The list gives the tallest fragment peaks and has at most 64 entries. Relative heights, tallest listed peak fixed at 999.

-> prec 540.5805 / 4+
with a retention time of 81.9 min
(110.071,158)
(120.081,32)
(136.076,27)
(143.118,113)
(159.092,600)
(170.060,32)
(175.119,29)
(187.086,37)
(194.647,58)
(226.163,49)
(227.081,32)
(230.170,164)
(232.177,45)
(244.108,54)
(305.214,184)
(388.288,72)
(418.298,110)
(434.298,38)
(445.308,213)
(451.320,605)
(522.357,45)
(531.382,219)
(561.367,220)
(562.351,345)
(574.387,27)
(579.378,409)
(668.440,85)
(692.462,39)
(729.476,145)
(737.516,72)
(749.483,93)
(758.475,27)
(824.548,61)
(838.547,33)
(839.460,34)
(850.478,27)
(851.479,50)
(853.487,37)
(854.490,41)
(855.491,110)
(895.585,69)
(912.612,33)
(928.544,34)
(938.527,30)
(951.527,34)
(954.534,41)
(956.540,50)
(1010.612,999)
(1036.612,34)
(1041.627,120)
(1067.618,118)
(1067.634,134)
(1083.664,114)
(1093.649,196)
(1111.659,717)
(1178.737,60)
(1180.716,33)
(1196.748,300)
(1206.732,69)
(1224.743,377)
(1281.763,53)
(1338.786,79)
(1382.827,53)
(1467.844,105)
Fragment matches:
- 451.320: y1+
- 226.163: y1++
- 579.378: y2+
- 692.462: y3+
- 749.483: y4+
- 737.516: b1+
- 824.548: b2+
- 895.585: b3+
- 1010.612: b4+
- 1111.659: b5+
- 1224.743: b6+
- 1467.844: b8+
- 561.367: y2-H2O+
- 562.351: y2-NH3+
- 1093.649: b5-H2O+
- 1206.732: b6-H2O+
- 1083.664: a5+
- 1196.748: a6+
- 244.108: internal WG
- 159.092: immonium W
- 305.214: whole tag
Leading candidate: [TMTpro]-K[TMTpro]SADTLWGIQK[TMTpro]
Match confidence: 0.99
Competing matches: n/a
Modified residues: a TMTpro tag on the N-terminus, a TMTpro tag on K1 and a TMTpro tag on K11; Elemental formula: C80[13C]21H166N18[15N]6O26; Theoretical neutral mass: 2158.2932 Da; Precursor error: -0.1 ppm; Share of listed intensity explained: 66%; Bonds covered: 10 of 10; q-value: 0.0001; Source protein: L-lactate dehydrogenase A chain (Ldha, P06151); Residues: 318-328; Organism: Mus musculus; Measured neutral mass: 2158.293 Da; Order not fixed by the main ion series: none

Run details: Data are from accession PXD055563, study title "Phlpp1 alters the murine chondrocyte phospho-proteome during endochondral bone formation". This one is from Mus musculus. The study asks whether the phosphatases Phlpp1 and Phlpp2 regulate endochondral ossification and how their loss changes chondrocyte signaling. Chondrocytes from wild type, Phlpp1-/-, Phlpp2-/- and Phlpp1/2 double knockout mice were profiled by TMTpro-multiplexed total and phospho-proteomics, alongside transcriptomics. Sample details: material: chondrocytes; extract: total protein (unenriched); fraction: 07. Proteolysis: trypsin. The experiment used Orbitrap Fusion Lumos as its mass spectrometer.